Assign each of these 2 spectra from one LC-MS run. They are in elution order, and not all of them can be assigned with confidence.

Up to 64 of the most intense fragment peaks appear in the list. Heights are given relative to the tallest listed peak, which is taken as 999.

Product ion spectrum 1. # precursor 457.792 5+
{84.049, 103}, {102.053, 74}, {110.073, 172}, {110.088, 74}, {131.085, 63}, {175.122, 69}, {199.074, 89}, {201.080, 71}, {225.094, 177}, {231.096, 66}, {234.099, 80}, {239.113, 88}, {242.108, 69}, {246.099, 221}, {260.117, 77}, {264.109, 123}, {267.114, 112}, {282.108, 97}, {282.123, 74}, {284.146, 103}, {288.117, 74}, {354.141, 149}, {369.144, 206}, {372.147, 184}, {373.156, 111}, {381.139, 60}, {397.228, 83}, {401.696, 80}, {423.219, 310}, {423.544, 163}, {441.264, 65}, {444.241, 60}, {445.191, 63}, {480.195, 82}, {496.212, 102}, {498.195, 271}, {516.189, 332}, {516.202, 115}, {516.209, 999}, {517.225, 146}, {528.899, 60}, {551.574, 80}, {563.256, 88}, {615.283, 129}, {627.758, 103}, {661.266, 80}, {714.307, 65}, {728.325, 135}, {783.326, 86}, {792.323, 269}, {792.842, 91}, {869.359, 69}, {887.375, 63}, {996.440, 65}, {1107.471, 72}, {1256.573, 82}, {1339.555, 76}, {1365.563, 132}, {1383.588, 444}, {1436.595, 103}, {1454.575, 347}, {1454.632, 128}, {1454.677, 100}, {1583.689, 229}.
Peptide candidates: {"TEHTHSH[Carbamidomethyl]HTEEAESVGSHSE": "very low, 10%", "TEHTH[Carbamidomethyl]SHHTEEAESVGSHSE": "very low, 10%", "TEH[Carbamidomethyl]THSHHTEEAESVGSHSE": "very low, 10%", "[Carbamidomethyl]-TEHTHSHHTEEAESVGSHSE": "very low, 5%", "another sequence or form": "moderate, 65%"}
The site of the modification is ambiguous.
What each peak is, taking the likeliest candidate:
{84.049, 103} "none", {102.053, 74} "Imm-E", {110.073, 172} "Imm-H", {110.088, 74} "none", {131.085, 63} "none", {175.122, 69} "none", {199.074, 89} "none", {201.080, 71} "none", {225.094, 177} "none", {231.096, 66} "b2", {234.099, 80} "none", {239.113, 88} "internal HT", {242.108, 69} "none", {246.099, 221} "none", {260.117, 77} "none", {264.109, 123} "none", {267.114, 112} "none", {282.108, 97} "none", {282.123, 74} "none", {284.146, 103} "none", {288.117, 74} "internal AES", {354.141, 149} "y3-H2O", {369.144, 206} "none", {372.147, 184} "y3", {373.156, 111} "none", {381.139, 60} "none", {397.228, 83} "none", {401.696, 80} "none", {423.219, 310} "none", {423.544, 163} "none", {441.264, 65} "none", {444.241, 60} "none", {445.191, 63} "none", {480.195, 82} "none", {496.212, 102} "none", {498.195, 271} "y5-H2O", {516.189, 332} "none", {516.202, 115} "y5", {516.209, 999} "y10(2+)", {517.225, 146} "none", {528.899, 60} "none", {551.574, 80} "none", {563.256, 88} "none", {615.283, 129} "y6", {627.758, 103} "b10(2+)", {661.266, 80} "none", {714.307, 65} "none", {728.325, 135} "none", {783.326, 86} "b13-H2O(2+)", {792.323, 269} "b13(2+)", {792.842, 91} "none", {869.359, 69} "b7-H2O", {887.375, 63} "b7", {996.440, 65} "none", {1107.471, 72} "b9-H2O", {1256.573, 82} "none", {1339.555, 76} "none", {1365.563, 132} "b11-H2O", {1383.588, 444} "b11", {1436.595, 103} "b12-H2O", {1454.575, 347} "none", {1454.632, 128} "b12", {1454.677, 100} "none", {1583.689, 229} "none".

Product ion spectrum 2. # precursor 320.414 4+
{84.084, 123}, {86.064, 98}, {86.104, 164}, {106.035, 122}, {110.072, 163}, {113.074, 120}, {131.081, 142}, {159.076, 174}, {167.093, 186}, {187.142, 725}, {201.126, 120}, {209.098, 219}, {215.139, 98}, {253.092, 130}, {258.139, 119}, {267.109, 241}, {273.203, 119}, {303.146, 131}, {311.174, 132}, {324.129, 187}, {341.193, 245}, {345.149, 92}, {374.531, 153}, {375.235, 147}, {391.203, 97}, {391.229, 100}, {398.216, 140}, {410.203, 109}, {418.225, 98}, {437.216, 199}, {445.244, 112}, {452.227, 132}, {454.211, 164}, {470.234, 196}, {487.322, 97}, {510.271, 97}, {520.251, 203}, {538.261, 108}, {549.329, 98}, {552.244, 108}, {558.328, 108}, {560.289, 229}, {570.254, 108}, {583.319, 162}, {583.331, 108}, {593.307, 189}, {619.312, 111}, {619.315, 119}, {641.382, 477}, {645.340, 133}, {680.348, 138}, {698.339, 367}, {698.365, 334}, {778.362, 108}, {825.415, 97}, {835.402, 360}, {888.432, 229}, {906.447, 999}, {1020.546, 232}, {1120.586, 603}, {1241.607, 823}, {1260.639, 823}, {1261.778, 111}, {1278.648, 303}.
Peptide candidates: {"GTTIAHDIEHK[Carbamidomethyl]": "low, 40%", "GTTIAHDIEH[Carbamidomethyl]K": "very low, 35%", "another sequence or form": "very low, 25%"}
The site of the modification is ambiguous.
What each peak is, taking the likeliest candidate:
{84.084, 123} "none", {86.064, 98} "none", {86.104, 164} "none", {106.035, 122} "none", {110.072, 163} "Imm-H", {113.074, 120} "none", {131.081, 142} "a2", {159.076, 174} "b2", {167.093, 186} "none", {187.142, 725} "none", {201.126, 120} "none", {209.098, 219} "none", {215.139, 98} "none", {253.092, 130} "none", {258.139, 119} "none", {267.109, 241} "none", {273.203, 119} "none", {303.146, 131} "none", {311.174, 132} "none", {324.129, 187} "internal AHD", {341.193, 245} "y2", {345.149, 92} "none", {374.531, 153} "none", {375.235, 147} "none", {391.203, 97} "none", {391.229, 100} "none", {398.216, 140} "none", {410.203, 109} "none", {418.225, 98} "none", {437.216, 199} "internal IAHD", {445.244, 112} "none", {452.227, 132} "y3-H2O", {454.211, 164} "none", {470.234, 196} "y3", {487.322, 97} "none", {510.271, 97} "y8(2+)", {520.251, 203} "none", {538.261, 108} "b10(2+)", {549.329, 98} "none", {552.244, 108} "none", {558.328, 108} "none", {560.289, 229} "none", {570.254, 108} "none", {583.319, 162} "y4", {583.331, 108} "none", {593.307, 189} "none", {619.312, 111} "none", {619.315, 119} "none", {641.382, 477} "none", {645.340, 133} "none", {680.348, 138} "none", {698.339, 367} "y5", {698.365, 334} "none", {778.362, 108} "none", {825.415, 97} "none", {835.402, 360} "y6", {888.432, 229} "y7-H2O", {906.447, 999} "y7", {1020.546, 232} "none", {1120.586, 603} "y9", {1241.607, 823} "none", {1260.639, 823} "none", {1261.778, 111} "none", {1278.648, 303} "parent".

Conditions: The peptides come from proteins digested with trypsin.